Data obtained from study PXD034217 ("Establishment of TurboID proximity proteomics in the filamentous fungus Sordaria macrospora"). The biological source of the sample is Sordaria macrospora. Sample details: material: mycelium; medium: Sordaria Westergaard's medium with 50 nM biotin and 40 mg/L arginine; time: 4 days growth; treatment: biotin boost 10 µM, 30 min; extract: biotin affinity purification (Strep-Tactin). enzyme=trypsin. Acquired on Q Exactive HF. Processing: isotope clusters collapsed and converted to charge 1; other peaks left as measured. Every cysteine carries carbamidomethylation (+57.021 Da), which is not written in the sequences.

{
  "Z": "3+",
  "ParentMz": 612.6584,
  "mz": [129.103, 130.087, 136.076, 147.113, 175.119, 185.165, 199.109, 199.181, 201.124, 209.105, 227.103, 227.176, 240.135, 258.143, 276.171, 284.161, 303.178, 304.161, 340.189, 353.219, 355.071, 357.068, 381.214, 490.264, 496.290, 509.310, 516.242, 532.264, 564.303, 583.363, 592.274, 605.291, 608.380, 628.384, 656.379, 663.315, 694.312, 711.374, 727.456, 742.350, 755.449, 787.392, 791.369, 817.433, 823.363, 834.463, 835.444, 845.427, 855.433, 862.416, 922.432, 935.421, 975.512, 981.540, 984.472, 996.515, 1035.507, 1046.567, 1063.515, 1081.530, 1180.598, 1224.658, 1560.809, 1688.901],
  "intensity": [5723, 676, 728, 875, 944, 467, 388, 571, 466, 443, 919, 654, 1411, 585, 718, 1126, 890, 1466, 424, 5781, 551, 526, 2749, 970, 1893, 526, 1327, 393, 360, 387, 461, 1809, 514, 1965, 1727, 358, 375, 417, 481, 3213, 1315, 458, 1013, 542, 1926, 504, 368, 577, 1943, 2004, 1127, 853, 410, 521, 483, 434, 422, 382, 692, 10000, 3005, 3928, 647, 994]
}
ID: FKGD[Dehydrated]IIVPELHDASGQK
Conf.: 0.85
Mods: dehydration on D4; Formula: C83H130N22O25; Explained intensity: 54%; Bonds covered: 10 of 16; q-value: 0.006; Protein: Pyruvate carboxylase (SMACR_05967, A0A8S8ZUM7); Location: 487-503; Observed mass: 1834.953 Da; Stretches of unproven order: G3-I6, A13-Q16
Explained peaks: {"y1 +K": 147.113, "y5": 490.264, "y6 +D": 605.291, "y7 +H": 742.350, "y8 +L": 855.433, "y9 +E": 984.472, "y10 +P": 1081.530, "y11 +V": 1180.598, "y15": 1560.809, "y16 +K": 1688.901, "b2 +FK": 276.171, "b6": 656.379, "b7 +V": 755.449, "b9 +PE": 981.540, "b16^2": 845.427, "y1-H2O": 129.103, "y1-NH3": 130.087, "y2-NH3": 258.143, "y10-H2O": 1063.515, "y10-H2O^2": 532.264, "a6": 628.384, "a7": 727.456, "PEL internal": 340.189, "GD[Dehydrated]II internal": 381.214, "PELHD internal": 592.274, "PELHDA internal": 663.315}